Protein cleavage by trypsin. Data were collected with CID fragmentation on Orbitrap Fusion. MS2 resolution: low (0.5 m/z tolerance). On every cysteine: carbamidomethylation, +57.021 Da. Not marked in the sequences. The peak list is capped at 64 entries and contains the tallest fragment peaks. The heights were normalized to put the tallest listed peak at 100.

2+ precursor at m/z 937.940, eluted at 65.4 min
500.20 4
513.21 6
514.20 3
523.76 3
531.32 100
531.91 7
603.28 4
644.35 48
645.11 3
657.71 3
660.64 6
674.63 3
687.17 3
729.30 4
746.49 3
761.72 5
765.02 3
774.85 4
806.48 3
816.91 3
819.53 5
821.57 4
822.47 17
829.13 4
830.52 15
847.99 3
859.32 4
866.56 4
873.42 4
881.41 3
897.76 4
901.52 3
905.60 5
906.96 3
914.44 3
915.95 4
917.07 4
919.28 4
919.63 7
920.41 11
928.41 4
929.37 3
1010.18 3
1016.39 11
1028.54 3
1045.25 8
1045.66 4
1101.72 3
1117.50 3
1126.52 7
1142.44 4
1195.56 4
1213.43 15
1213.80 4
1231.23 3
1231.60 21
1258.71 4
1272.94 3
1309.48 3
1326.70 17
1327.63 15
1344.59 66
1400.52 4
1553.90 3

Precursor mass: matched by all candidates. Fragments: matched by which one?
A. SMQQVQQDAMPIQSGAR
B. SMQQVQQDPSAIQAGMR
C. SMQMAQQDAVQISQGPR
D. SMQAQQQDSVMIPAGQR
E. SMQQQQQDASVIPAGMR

E. How many b and y ions does each candidate match? 8 for A, 7 for B, 5 for C, 5 for D and 14 for E.

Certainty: firm, 99%
Matched peaks: 513.21 [y5-H2O]; 531.32 [y5]; 603.28 [b5]; 644.35 [y6]; 830.52 [y8]; 859.32 [b7]; 901.52 [y9]; 1016.39 [y10]; 1028.54 [b9-NH3]; 1045.25 [b9]; 1126.52 [y11-H2O]; 1213.43 [b11-H2O]; 1231.60 [b11]; 1326.70 [b12-H2O]; 1344.59 [b12]